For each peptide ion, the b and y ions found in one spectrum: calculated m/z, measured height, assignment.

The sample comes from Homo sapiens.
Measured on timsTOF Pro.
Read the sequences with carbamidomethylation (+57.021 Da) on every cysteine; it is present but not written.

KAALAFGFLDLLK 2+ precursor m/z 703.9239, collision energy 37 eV
1) 384.261 | 1.000 b4
2) 805.482 | 0.572 y7
3) 602.366 | 0.553 b6
4) 1023.587 | 0.547 y9
5) 373.281 | 0.503 y3
6) 488.308 | 0.484 y4
7) 1147.651 | 0.472 b11
8) 601.392 | 0.440 y5
9) 455.298 | 0.434 b5
10) 271.176 | 0.428 b3
11) 1136.671 | 0.421 y10
12) 806.456 | 0.415 b8
13) 659.388 | 0.384 b7
14) 748.460 | 0.346 y6
15) 952.550 | 0.327 y8
16) 260.197 | 0.271 y2
17) 1034.567 | 0.251 b10
18) 1260.735 | 0.157 b12
19) 1278.746 | 0.069 y12
20) 1207.708 | 0.063 y11

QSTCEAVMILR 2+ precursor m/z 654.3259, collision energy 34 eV
1) 631.396 | 1.000 y5
2) 288.203 | 0.883 y2
3) 532.328 | 0.777 y4
4) 702.433 | 0.728 y6
5) 606.219 | 0.602 b5
6) 317.146 | 0.573 b3
7) 776.324 | 0.485 b7
8) 1092.554 | 0.417 y9
9) 991.506 | 0.398 y8
10) 477.176 | 0.252 b4
11) 831.476 | 0.214 y7
12) 1179.586 | 0.204 y10
13) 401.287 | 0.107 y3

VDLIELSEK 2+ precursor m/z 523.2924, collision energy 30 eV
1) 718.398 | 1.000 y6
2) 328.187 | 0.550 b3
3) 605.314 | 0.535 y5
4) 363.187 | 0.520 y3
5) 215.103 | 0.442 b2
6) 946.509 | 0.419 y8
7) 476.271 | 0.233 y4
8) 831.482 | 0.233 y7

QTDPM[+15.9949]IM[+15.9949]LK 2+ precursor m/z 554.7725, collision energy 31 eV
1) 520.316 | 1.000 y4
2) 764.404 | 0.871 y6
3) 667.352 | 0.698 y5
4) 407.232 | 0.638 y3
5) 260.197 | 0.578 y2
6) 980.479 | 0.371 y8
7) 702.313 | 0.328 b6
8) 345.140 | 0.310 b3
9) 879.431 | 0.216 y7
10) 589.229 | 0.207 b5